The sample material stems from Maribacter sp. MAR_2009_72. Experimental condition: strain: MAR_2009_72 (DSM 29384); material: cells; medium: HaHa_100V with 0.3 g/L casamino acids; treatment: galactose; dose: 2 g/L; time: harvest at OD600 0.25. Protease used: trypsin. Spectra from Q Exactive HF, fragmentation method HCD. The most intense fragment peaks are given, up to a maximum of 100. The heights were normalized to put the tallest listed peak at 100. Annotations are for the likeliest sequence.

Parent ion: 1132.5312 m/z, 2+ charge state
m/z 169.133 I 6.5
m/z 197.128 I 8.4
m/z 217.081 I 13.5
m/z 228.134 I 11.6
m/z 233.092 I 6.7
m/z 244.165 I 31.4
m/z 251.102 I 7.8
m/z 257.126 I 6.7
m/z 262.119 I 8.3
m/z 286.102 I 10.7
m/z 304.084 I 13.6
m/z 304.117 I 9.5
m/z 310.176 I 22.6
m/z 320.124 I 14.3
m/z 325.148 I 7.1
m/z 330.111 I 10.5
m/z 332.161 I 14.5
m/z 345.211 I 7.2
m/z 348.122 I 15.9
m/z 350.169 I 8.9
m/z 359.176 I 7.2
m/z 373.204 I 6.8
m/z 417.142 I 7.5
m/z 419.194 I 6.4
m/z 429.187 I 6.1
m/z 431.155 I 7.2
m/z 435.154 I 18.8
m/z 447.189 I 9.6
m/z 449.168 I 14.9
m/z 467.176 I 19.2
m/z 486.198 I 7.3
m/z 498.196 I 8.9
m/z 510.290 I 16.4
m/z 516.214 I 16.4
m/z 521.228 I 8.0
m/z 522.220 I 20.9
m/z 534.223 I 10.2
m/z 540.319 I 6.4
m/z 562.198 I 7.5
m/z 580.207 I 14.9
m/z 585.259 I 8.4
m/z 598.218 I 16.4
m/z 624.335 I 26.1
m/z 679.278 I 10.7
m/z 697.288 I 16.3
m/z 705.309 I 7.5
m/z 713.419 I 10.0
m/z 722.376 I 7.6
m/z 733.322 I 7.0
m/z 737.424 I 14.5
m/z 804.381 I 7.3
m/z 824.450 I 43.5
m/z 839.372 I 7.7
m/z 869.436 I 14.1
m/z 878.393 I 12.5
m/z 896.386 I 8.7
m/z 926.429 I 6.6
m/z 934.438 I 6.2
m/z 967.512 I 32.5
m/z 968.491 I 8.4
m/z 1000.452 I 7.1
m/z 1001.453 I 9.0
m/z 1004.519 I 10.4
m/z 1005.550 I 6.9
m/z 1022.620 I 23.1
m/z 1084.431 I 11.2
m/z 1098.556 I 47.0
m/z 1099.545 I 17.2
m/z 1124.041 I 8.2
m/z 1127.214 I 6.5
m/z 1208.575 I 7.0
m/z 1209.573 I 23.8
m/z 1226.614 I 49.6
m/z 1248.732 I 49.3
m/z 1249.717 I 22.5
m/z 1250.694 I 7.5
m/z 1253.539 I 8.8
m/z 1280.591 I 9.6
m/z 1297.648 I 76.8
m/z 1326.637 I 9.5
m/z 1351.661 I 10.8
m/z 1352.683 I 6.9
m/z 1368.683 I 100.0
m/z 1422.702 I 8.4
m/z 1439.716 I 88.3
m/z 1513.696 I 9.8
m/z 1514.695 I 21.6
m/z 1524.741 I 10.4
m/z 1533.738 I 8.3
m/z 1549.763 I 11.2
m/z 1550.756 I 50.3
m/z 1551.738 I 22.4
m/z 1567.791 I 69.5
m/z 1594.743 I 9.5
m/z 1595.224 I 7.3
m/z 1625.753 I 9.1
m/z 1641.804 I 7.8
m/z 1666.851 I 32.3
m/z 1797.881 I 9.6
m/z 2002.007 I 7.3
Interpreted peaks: y2 +YK 310.176; y4 +SL 510.290; y5 +N 624.335; y6 +L 737.424; y7 +S 824.450; y8 +E(me) 967.512; y9 +M 1098.556; y10 +Q 1226.614; y11 +A 1297.648; y12 +A 1368.683; y13 +A 1439.716; y14 +Q 1567.791; y15 +V 1666.851; y16 +M 1797.881; b2 +YS 251.102; b4 +SE 467.176; b5 +M 598.218; b6 +V 697.288; b8 +QA 896.386; y10-NH3 1209.573; y12-NH3 1351.661; y13-NH3 1422.702; y14-H2O 1549.763; y14-NH3 1550.756; b2-H2O 233.092; b3-H2O 320.124; b4-H2O 449.168; b5-H2O 580.207; b6-H2O 679.278; precursor-NH3 2+ 1124.041; int. SE 217.081; int. VQ 228.134; int. SEM-H2O 330.111; int. SEM 348.122; int. MVQ 359.176; int. SSEM 435.154; int. SEMV 447.189
Peptide: YSSEMVQAAAQME(me)SLNSLYK (90%)
Error: -1.0 ppm | Intensity explained: 58% | Neutral mass: 2263.048 Da